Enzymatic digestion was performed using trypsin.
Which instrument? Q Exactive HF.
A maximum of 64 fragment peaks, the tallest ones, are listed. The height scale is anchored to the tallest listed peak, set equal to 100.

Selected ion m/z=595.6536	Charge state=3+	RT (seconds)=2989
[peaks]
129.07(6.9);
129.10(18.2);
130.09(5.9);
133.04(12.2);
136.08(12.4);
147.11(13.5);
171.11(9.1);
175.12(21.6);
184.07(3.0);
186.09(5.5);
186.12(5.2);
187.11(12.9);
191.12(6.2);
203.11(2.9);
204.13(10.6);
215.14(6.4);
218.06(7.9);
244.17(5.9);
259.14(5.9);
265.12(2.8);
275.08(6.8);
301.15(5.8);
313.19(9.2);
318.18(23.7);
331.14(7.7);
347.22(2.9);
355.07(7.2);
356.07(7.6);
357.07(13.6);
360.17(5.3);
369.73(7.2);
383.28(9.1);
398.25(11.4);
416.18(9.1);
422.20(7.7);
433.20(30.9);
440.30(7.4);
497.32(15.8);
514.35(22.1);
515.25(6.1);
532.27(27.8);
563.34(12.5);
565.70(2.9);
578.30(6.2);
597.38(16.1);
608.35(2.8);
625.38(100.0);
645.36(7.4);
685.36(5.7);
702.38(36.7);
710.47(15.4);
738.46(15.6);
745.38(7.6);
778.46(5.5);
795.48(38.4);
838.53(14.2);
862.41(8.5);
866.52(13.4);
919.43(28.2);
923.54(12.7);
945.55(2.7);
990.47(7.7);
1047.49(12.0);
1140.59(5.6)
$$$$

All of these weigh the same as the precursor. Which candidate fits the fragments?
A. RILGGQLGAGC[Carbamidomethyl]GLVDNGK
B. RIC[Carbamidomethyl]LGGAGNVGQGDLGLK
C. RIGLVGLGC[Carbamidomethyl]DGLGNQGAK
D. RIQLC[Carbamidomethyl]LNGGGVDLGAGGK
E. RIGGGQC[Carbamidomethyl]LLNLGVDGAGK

Answer: A (RILGGQLGAGC[Carbamidomethyl]GLVDNGK). Matched b and y ions per candidate: 23 for A, 1 for B, 3 for C, 3 for D and 2 for E.

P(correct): 0.99
Fragment annotation: 147.11 [y1], 204.13 [y2], 318.18 [y3], 433.20 [y4], 532.27 [y5], 645.36 [y6], 702.38 [y7], 862.41 [y8], 919.43 [y9], 990.47 [y10], 1047.49 [y11], 383.28 [b3], 440.30 [b4], 497.32 [b5], 625.38 [b6], 313.19 [b6 2+], 738.46 [b7], 369.73 [b7 2+], 795.48 [b8], 398.25 [b8 2+], 866.52 [b9], 923.54 [b10], 1140.59 [b12], 129.10 [y1-H2O], 130.09 [y1-NH3], 186.12 [y2-H2O], 187.11 [y2-NH3], 301.15 [y3-NH3], 416.18 [y4-NH3], 515.25 [y5-NH3], 685.36 [y7-NH3], 608.35 [b6-NH3], 778.46 [b8-NH3], 597.38 [a6], 710.47 [a7], 838.53 [a9], 129.07 [GA internal], 171.11 [LG internal], 186.09 [GQ internal], 218.06 [GC[Carbamidomethyl] internal], 275.08 [GC[Carbamidomethyl]G internal], 331.14 [C[Carbamidomethyl]GL internal], 133.04 [immonium C(cam)]